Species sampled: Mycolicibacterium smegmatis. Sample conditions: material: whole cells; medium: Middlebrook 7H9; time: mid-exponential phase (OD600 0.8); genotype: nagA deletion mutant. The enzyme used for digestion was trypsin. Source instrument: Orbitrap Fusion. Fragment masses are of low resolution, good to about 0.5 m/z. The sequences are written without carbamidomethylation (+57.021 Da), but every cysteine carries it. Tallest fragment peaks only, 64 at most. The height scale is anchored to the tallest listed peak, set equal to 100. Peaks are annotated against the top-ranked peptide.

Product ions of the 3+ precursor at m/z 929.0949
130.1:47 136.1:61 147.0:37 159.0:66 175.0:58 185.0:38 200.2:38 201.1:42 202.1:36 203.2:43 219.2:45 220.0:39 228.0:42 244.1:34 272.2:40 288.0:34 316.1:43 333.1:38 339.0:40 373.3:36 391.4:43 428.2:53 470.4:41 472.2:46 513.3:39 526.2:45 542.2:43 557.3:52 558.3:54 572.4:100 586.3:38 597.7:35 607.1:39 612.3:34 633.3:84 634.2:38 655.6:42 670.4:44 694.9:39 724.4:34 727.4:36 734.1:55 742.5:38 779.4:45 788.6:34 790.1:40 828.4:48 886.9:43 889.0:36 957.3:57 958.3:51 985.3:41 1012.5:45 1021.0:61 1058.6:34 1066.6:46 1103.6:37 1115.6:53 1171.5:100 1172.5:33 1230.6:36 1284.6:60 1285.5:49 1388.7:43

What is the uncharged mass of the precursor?
First m/z − 1.00728, then × 3: 2784.263 Da.

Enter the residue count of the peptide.
The peptide has 26 residues.

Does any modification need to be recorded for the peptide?
Nope.

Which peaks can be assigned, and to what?
m/z 147.0: y1
m/z 159.0: imm W
m/z 201.1: b2-H2O
m/z 219.2: b2
m/z 428.2: y4
m/z 557.3: y5
m/z 586.3: b10²⁺
m/z 670.4: y6
m/z 694.9: y14²⁺
m/z 828.4: y8
m/z 1058.6: y10
m/z 1115.6: y11
m/z 1171.5: b10
m/z 1172.5: b10 M+1
m/z 1230.6: y12
m/z 1284.6: b11
m/z 1285.5: b11 M+1
m/z 1388.7: y14

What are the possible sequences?
AFEVDHNDGWLLSADGTESALEHGSK [almost certain, 99%]

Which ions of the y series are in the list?
y1, y4, y5, y6, y8, y10, y11, y12 and y14.

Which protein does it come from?
Coenzyme A biosynthesis bifunctional protein CoaBC (coaBC, A0QWT2), residues 369 to 394.